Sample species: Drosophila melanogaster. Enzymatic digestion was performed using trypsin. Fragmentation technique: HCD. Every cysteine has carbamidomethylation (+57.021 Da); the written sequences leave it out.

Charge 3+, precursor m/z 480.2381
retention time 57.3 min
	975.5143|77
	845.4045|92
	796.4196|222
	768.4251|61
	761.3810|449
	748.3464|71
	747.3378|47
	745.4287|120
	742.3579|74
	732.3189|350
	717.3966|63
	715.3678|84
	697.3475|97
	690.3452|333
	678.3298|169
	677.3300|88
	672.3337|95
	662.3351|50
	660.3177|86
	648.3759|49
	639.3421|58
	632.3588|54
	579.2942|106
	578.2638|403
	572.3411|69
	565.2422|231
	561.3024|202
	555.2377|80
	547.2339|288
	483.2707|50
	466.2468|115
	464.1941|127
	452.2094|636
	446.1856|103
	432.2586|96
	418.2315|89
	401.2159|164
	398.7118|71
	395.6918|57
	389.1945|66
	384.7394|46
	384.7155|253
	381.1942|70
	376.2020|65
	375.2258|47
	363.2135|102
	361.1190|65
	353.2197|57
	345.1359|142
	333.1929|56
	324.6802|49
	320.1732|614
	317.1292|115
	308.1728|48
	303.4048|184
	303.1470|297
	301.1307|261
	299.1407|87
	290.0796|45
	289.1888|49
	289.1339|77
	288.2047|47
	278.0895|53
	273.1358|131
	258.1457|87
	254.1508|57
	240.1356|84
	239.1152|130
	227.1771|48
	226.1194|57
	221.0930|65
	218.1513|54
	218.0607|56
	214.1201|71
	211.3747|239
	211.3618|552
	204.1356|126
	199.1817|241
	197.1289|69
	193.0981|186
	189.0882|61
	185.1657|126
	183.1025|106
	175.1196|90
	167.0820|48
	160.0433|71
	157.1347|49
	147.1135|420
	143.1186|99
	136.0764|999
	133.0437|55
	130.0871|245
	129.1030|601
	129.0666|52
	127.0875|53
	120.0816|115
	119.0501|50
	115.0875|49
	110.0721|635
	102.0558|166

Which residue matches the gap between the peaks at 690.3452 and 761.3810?
The spacing comes out at 71.0358. That corresponds to alanine (A), residue mass 71.0371.

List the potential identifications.
1) HYYTLAEEREK - high

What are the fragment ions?
102.0558 imm(E); 110.0721 imm(H); 129.1030 y_1-H2O; 130.0871 y_1-NH3; 136.0764 imm(Y); 147.1135 y_1; 258.1457 y_2-H2O; 273.1358 a_2; 301.1307 b_2; 381.1942 y_6 2+; 432.2586 y_3; 446.1856 b_3-H2O; 464.1941 b_3; 547.2339 b_4-H2O; 561.3024 y_4; 565.2422 b_4; 660.3177 b_5-H2O; 672.3337 y_5-H2O; 678.3298 b_5; 690.3452 y_5; 761.3810 y_6; 975.5143 y_8